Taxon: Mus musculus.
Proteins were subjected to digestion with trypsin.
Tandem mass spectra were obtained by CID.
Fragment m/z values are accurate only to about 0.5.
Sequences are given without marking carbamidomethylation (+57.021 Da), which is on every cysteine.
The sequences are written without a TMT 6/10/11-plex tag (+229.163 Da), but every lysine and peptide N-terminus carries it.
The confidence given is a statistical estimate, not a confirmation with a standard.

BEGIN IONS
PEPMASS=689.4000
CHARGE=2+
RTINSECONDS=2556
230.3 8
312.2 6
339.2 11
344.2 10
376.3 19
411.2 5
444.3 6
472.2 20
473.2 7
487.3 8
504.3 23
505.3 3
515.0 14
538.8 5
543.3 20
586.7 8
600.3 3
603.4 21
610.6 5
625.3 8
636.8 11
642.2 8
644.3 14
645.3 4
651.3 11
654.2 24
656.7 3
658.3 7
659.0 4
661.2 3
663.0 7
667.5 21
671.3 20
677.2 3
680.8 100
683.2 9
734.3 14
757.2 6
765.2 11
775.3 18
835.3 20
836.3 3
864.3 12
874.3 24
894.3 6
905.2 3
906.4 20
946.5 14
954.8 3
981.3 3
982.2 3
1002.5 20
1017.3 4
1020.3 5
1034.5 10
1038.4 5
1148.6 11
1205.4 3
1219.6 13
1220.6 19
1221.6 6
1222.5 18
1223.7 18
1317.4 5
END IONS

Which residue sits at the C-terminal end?
Lysine, K.

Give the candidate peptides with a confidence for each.
NQATMVQK
Reliability: 99%

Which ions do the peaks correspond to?
344.2 b1 | 376.3 y1 | 444.3 a2 | 472.2 b2 | 473.2 b2 M+1 | 487.3 y2-NH3 | 504.3 y2 | 505.3 y2 M+1 | 543.3 b3 | 603.4 y3 | 644.3 b4 | 645.3 b4 M+1 | 680.8 p-H2O²⁺ | 734.3 y4 | 775.3 b5 | 835.3 y5 | 836.3 y5 M+1 | 874.3 b6 | 906.4 y6 | 1002.5 b7 | 1034.5 y7

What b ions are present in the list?
b1, b2, b3, b4, b5, b6 and b7.

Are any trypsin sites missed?
No, none.

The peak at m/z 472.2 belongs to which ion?
m/z 472.2 is due to b2, that is, the first 2 residues (NQ), charge 1+.

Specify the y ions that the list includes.
y1, y2, y3, y4, y5, y6 and y7.